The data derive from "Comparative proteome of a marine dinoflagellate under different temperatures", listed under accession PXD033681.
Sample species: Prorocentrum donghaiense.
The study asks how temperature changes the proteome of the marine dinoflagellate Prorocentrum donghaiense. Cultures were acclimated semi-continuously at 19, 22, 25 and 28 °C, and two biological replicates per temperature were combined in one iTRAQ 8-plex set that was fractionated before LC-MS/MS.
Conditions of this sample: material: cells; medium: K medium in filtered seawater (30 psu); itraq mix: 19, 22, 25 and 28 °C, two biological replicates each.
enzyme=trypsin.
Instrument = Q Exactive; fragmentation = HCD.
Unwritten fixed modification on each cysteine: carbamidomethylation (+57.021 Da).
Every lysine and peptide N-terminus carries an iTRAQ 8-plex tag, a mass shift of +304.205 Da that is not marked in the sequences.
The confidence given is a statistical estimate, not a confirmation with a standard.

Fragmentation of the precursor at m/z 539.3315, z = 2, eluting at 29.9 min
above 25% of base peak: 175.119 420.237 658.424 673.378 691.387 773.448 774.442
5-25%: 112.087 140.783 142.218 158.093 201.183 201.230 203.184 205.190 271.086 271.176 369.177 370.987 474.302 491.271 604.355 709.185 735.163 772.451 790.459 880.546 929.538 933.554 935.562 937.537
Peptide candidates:
- DALSVLR, probability 0.98
Modified residues: only the fixed ones | Formula: C40[13C]7H84N13[15N]O14 | Monoisotopic mass: 1076.6497 Da | Mass error: -1.1 ppm | Bonds covered: 6 of 6 | Order not shown by the fragments: none
Ion assignments:
112.087 → Imm-R-17
158.093 → y1-17
175.119 → y1
271.176 → y2-17
420.237 → b1
474.302 → y4
491.271 → b2
604.355 → b3
658.424 → y6
673.378 → b4-18
691.387 → b4
772.451 → b5-18
790.459 → b5